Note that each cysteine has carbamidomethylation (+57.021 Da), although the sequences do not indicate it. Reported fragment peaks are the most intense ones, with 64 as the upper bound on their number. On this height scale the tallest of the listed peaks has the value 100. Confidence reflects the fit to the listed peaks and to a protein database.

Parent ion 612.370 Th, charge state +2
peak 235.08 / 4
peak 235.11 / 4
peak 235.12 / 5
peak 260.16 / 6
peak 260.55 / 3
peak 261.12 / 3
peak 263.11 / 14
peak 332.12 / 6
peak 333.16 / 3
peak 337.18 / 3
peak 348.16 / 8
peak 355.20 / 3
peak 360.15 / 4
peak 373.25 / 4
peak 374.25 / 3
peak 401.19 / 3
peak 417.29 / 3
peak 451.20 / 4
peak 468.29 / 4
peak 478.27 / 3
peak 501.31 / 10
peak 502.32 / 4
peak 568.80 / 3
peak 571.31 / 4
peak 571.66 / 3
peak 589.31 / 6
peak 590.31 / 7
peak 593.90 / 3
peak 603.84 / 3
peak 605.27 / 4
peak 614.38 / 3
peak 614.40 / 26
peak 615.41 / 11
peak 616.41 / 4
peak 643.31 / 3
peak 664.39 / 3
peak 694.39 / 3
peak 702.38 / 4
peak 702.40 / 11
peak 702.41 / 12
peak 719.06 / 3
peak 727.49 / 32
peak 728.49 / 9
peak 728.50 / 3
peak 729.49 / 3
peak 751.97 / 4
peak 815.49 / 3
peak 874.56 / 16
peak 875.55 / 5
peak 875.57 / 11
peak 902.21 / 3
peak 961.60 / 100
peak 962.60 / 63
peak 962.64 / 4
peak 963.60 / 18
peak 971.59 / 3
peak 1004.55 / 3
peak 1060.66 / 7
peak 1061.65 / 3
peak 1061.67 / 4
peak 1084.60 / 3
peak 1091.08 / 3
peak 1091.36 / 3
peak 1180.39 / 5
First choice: YVSFLLQLLK
ID confidence: very strong, 99%
Mods: none
Chemical formula: C61H98N12O14
Calculated monoisotopic mass: 1222.7325 Da
Backbone bonds with an ion: 7 of 9
Explained peaks:
peak 235.08 / 4 (n/a)
peak 235.11 / 4 (n/a)
peak 235.12 / 5 (a2)
peak 260.16 / 6 (y2)
peak 260.55 / 3 (n/a)
peak 261.12 / 3 (n/a)
peak 263.11 / 14 (b2)
peak 332.12 / 6 (b3-H2O)
peak 333.16 / 3 (n/a)
peak 337.18 / 3 (n/a)
peak 348.16 / 8 (n/a)
peak 355.20 / 3 (n/a)
peak 360.15 / 4 (n/a)
peak 373.25 / 4 (y3)
peak 374.25 / 3 (n/a)
peak 401.19 / 3 (n/a)
peak 417.29 / 3 (n/a)
peak 451.20 / 4 (n/a)
peak 468.29 / 4 (n/a)
peak 478.27 / 3 (n/a)
peak 501.31 / 10 (y4)
peak 502.32 / 4 (y4 isotope)
peak 568.80 / 3 (n/a)
peak 571.31 / 4 (n/a)
peak 571.66 / 3 (n/a)
peak 589.31 / 6 (n/a)
peak 590.31 / 7 (n/a)
peak 593.90 / 3 (n/a)
peak 603.84 / 3 (n/a)
peak 605.27 / 4 (n/a)
peak 614.38 / 3 (n/a)
peak 614.40 / 26 (y5)
peak 615.41 / 11 (y5 isotope)
peak 616.41 / 4 (n/a)
peak 643.31 / 3 (n/a)
peak 664.39 / 3 (n/a)
peak 694.39 / 3 (n/a)
peak 702.38 / 4 (n/a)
peak 702.40 / 11 (n/a)
peak 702.41 / 12 (n/a)
peak 719.06 / 3 (n/a)
peak 727.49 / 32 (y6)
peak 728.49 / 9 (y6 isotope)
peak 728.50 / 3 (n/a)
peak 729.49 / 3 (n/a)
peak 751.97 / 4 (n/a)
peak 815.49 / 3 (n/a)
peak 874.56 / 16 (y7)
peak 875.55 / 5 (y7 isotope)
peak 875.57 / 11 (n/a)
peak 902.21 / 3 (n/a)
peak 961.60 / 100 (y8)
peak 962.60 / 63 (y8 isotope)
peak 962.64 / 4 (n/a)
peak 963.60 / 18 (n/a)
peak 971.59 / 3 (n/a)
peak 1004.55 / 3 (n/a)
peak 1060.66 / 7 (n/a)
peak 1061.65 / 3 (n/a)
peak 1061.67 / 4 (n/a)
peak 1084.60 / 3 (n/a)
peak 1091.08 / 3 (n/a)
peak 1091.36 / 3 (n/a)
peak 1180.39 / 5 (n/a)

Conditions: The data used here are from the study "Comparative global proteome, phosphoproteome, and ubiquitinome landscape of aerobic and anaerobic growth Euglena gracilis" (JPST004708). organism=Euglena gracilis. Sample conditions: strain: NIES-48; material: cells; treatment: anaerobic (sealed, dark, no shaking, 2 days); medium: nitrogen-free modified Cramer-Myers medium pH 3.5; extract: K-epsilon-GG ubiquitin remnant peptide enrichment; method: timsTOF HT, 60 min gradient, DDA. Digestion: trypsin. Fragment masses are of low resolution, good to about 0.5 m/z.